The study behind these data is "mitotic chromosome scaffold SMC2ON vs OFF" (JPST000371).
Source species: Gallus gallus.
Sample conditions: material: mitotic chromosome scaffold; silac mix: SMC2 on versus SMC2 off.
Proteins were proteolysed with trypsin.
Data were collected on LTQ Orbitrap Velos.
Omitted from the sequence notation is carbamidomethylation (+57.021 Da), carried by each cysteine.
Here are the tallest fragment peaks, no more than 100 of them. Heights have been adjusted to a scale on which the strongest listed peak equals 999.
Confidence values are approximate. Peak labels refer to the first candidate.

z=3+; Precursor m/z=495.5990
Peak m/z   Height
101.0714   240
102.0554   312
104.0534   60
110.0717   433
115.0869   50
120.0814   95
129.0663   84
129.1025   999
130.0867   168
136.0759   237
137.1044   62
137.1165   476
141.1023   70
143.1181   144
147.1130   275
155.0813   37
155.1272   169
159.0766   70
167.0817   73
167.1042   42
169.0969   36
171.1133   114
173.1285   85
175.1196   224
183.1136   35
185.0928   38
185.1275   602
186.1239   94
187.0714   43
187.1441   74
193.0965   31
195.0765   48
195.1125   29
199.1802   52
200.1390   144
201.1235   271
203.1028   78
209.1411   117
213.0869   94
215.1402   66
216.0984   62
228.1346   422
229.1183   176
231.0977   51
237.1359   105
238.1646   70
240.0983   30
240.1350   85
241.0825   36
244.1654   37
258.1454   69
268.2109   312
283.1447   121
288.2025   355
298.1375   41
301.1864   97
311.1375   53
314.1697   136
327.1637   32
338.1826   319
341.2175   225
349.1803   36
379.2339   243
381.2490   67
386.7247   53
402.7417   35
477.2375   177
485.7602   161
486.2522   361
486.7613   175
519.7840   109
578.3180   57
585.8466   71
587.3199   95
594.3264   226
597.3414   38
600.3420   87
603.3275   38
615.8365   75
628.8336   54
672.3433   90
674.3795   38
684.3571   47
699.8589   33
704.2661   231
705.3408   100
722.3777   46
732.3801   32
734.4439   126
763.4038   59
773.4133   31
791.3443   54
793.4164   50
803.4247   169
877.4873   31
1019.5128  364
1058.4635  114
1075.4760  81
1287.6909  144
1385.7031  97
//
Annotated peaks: 101.0714 imm Q, 102.0554 imm E, 185.1275 y1, 201.1235 a2, 229.1183 b2, 379.2339 y3, 578.3180 y10++, 594.3264 y5, 628.8336 y11++, 684.3571 y12-H2O++, 722.3777 y6, 763.4038 b7, 793.4164 y7, 1019.5128 y9, 1385.7031 y12
Best match: VETK[Label:13C(6)15N(2)]PEAQSQPPR[Label:13C(6)15N(4)]
Reliability: secure
Chemical formula: C50[13C]12H103N13[15N]6O22
Mass error: +0.1 ppm
Backbone bonds with an ion: 9 of 12
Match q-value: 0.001
Neutral mass: 1483.775 Da